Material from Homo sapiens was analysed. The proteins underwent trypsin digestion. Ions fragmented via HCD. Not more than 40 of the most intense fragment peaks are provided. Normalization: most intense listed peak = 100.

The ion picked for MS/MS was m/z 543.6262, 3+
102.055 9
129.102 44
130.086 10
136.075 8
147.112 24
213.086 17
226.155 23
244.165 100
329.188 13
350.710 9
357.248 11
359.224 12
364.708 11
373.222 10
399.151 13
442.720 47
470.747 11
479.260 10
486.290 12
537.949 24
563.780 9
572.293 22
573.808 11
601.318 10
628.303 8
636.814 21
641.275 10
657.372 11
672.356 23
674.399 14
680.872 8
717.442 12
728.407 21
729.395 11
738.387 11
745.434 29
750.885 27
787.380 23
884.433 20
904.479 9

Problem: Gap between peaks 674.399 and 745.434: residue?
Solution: The difference is 71.035, which corresponds to alanine (A), residue mass 71.037.

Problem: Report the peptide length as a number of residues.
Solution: The peptide has 14 residues.

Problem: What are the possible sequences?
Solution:
1. KFRLEAPDADELPK - firm

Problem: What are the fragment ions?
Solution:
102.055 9 [imm. E]
129.102 44 [y1-H2O]
130.086 10 [y1-NH3]
136.075 8 [?]
147.112 24 [y1]
213.086 17 [internal PD]
226.155 23 [y2-H2O]
244.165 100 [y2]
329.188 13 [b5-NH3++]
350.710 9 [?]
357.248 11 [y3]
359.224 12 [?]
364.708 11 [b6-NH3++]
373.222 10 [b6++]
399.151 13 [internal PDAD]
442.720 47 [y8++]
470.747 11 [b8-NH3++]
479.260 10 [b8++]
486.290 12 [y4]
537.949 24 [parent-NH3+++]
563.780 9 [b10-NH3++]
572.293 22 [b10++]
573.808 11 [?]
601.318 10 [y5]
628.303 8 [b11-NH3++]
636.814 21 [b11++]
641.275 10 [internal PDADEL]
657.372 11 [b5-NH3]
672.356 23 [y6]
674.399 14 [b5]
680.872 8 [?]
717.442 12 [a6]
728.407 21 [b6-NH3]
729.395 11 [?]
738.387 11 [?]
745.434 29 [b6]
750.885 27 [y13++]
787.380 23 [y7]
884.433 20 [y8]
904.479 9 [?]

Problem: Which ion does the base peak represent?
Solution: It is y2 at m/z 244.165: the last 2 residues (PK), charge 1+.